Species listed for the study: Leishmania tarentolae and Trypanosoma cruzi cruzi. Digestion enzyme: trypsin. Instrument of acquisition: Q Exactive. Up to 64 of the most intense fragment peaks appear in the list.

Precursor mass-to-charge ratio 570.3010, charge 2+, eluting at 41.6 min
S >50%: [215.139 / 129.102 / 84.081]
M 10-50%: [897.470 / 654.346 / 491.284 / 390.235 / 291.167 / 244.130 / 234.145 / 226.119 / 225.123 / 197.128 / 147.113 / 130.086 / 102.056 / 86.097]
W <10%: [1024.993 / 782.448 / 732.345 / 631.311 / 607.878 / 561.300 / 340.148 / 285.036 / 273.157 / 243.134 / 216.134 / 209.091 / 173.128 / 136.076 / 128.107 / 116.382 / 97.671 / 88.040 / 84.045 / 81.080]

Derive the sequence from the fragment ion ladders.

Precursor m/z 570.3010 at 2+ works out to 1138.587 Da neutral mass.

y ladder (C-terminus first), start = water + proton (19.018):
y1 147.113: +128.095 = K
y2 234.145: +87.032 = S
y3 291.167: +57.022 = G
y4 390.235: +99.068 = V
y5 491.284: +101.049 = T
y6 654.346: +163.062 = Y
y7 782.448: +128.102 = K
y8 897.470: +115.022 = D
End of the y ladder to MH+: 242.12 = a gap that fits E + L/I, or K + N (order open)

Reading, N- to C-terminus: (242.12 Da)DKYTVGSK (unresolved stretches are given as masses).

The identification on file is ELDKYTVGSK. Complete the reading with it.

EL weighs 242.127, for the gap of 242.12.
Peptide mass: 1138.587 Da (calculated).

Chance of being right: 99%
Peak assignments: y1 147.113, y2 234.145, y3 291.167, y4 390.235, y5 491.284, y6 654.346, y7 782.448, y8 897.470, b2 243.134, y1-18 129.102, y1-17 130.086, y2-18 216.134, y3-18 273.157, b2-18 225.123, b3-18 340.148, b5-18 631.311, a1 102.056, a2 215.139, precursor-18^2 561.300, internal-DK 244.130, E-18 immonium 84.045, K-17 immonium 84.081, L/I immonium 86.097, D immonium 88.040, Y immonium 136.076